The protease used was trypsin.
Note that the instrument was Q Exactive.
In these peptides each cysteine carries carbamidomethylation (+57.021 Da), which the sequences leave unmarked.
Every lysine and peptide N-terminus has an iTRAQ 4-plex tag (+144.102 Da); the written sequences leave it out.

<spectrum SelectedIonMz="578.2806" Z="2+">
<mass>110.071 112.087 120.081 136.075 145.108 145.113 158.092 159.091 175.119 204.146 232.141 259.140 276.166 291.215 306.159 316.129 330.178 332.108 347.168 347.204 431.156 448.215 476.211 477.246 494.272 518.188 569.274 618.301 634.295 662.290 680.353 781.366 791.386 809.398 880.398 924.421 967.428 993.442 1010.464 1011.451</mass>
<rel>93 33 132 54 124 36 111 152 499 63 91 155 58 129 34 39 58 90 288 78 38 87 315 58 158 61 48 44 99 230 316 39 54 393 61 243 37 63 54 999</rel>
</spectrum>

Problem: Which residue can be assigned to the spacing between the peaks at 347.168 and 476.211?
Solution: Delta = 129.043; match: glutamate (E) (residue mass 129.043).

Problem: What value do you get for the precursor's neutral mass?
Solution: The calculation (m/z − 1.00728) × 2 returns 1154.547 Da.

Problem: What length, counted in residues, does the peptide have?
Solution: Length: 8 residues.

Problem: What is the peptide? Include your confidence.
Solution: SDEWFATR - 99%

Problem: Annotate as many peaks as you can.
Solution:
112.09	Imm-R-17
120.08	Imm-F
145.11	tag ion
158.09	y1-17
159.09	Imm-W
175.12	y1
204.15	a1
232.14	b1
259.14	y2-17
276.17	y2
316.13	internal EW
330.18	y3-17
347.17	b2
347.20	y3
431.16	internal DEW
448.22	a3
476.21	b3
477.25	y4-17
494.27	y4
569.27	p-18^2+
634.30	a4
662.29	b4
680.35	y5
791.39	y6-18
809.40	y6
880.40	b6
924.42	y7

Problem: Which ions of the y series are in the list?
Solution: y1, y2, y3, y4, y5, y6 and y7.

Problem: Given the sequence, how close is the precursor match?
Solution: The theoretical value, m/z 578.2812, yields a relative error of -1.0 ppm.